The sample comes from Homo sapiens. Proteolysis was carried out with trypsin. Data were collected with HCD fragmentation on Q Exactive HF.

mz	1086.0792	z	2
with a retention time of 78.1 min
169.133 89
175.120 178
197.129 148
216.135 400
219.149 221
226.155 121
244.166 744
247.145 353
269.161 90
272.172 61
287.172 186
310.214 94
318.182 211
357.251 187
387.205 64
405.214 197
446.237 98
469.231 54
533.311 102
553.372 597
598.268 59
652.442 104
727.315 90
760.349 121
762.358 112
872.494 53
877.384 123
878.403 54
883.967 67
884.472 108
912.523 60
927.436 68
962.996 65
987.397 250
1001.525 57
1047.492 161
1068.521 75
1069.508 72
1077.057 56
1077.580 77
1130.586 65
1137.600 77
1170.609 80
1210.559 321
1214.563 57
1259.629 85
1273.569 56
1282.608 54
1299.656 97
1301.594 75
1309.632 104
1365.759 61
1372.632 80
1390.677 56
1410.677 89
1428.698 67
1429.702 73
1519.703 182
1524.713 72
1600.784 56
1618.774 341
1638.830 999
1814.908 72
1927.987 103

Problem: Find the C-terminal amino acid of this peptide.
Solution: Lysine, i.e. K.

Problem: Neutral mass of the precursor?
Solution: 2170.144 Da = 2 × (m/z − 1.00728).

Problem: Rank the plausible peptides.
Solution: {"FVASKPLEEEEMEVPVLPK": "99%"}

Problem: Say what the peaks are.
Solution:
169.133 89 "VP-CO internal"
175.120 178 "unknown"
197.129 148 "VP internal"
216.135 400 "SK internal"
219.149 221 "a2"
226.155 121 "y2-H2O"
244.166 744 "y2"
247.145 353 "b2"
269.161 90 "ASK-H2O internal"
272.172 61 "unknown"
287.172 186 "ASK internal"
310.214 94 "PVL internal"
318.182 211 "b3"
357.251 187 "y3"
387.205 64 "b4-H2O"
405.214 197 "b4"
446.237 98 "unknown"
469.231 54 "PLEE internal"
533.311 102 "b5"
553.372 597 "y5"
598.268 59 "unknown"
652.442 104 "y6"
727.315 90 "PLEEEE internal"
760.349 121 "b13 2+"
762.358 112 "unknown"
872.494 53 "b8"
877.384 123 "unknown"
878.403 54 "unknown"
883.967 67 "y15 2+"
884.472 108 "y15 2+ M+1"
912.523 60 "y8"
927.436 68 "unknown"
962.996 65 "y17 2+"
987.397 250 "unknown"
1001.525 57 "b9"
1047.492 161 "unknown"
1068.521 75 "unknown"
1069.508 72 "unknown"
1077.057 56 "p-H2O 2+"
1077.580 77 "unknown"
1130.586 65 "b10"
1137.600 77 "unknown"
1170.609 80 "y10"
1210.559 321 "unknown"
1214.563 57 "unknown"
1259.629 85 "b11"
1273.569 56 "unknown"
1282.608 54 "unknown"
1299.656 97 "y11"
1301.594 75 "unknown"
1309.632 104 "unknown"
1365.759 61 "unknown"
1372.632 80 "unknown"
1390.677 56 "unknown"
1410.677 89 "y12-H2O"
1428.698 67 "y12"
1429.702 73 "y12 M+1"
1519.703 182 "b13"
1524.713 72 "unknown"
1600.784 56 "unknown"
1618.774 341 "b14"
1638.830 999 "y14"
1814.908 72 "b16"
1927.987 103 "b17"

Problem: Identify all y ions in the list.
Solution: y2, y3, y5, y6, y8, y10, y11, y12, y14, y15 and y17.

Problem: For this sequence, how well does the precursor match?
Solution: The m/z calculates to 1086.0689, so the error is +9.5 ppm.

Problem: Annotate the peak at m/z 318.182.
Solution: m/z 318.182 is assigned as b3, that is, the first 3 residues (FVA), charge 1+.